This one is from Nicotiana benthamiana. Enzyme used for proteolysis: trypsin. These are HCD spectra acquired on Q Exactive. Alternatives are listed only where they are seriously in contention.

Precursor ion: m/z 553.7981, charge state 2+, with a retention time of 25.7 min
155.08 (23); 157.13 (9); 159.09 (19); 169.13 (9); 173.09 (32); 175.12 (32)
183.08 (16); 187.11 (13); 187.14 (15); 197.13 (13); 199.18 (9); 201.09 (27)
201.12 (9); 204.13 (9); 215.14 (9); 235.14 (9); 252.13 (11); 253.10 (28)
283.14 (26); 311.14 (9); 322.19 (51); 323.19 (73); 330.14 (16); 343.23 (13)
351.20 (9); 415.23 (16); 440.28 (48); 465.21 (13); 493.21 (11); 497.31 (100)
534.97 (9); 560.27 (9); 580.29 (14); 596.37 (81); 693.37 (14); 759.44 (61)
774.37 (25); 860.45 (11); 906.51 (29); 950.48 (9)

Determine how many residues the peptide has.
10 residues long.

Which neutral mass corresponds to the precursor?
Computed: 1105.582 Da. Method: (m/z − 1.00728) × 2.

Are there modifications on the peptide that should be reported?
No modification to report.

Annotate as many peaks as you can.
y3 +PVK 343.23
y4 +P 440.28
y5 +G 497.31
y6 +V 596.37
y7 +Y 759.44
y8 +F 906.51
b2 +EA 201.09
b2-H2O 183.08
b3-H2O 330.14
b4-H2O 493.21
a2 173.09
int GP 155.08
int PV-CO 169.13
int PV 197.13
int GPP 252.13
int FY-CO 283.14
int FY 311.14
int VGPP 351.20

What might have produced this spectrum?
{"EAFYVGPPVK": "99%"}

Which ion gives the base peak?
The annotation at m/z 497.31 is y5, which stands for the last 5 residues (GPPVK), charge 1+.

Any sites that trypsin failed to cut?
Missed cleavages: none.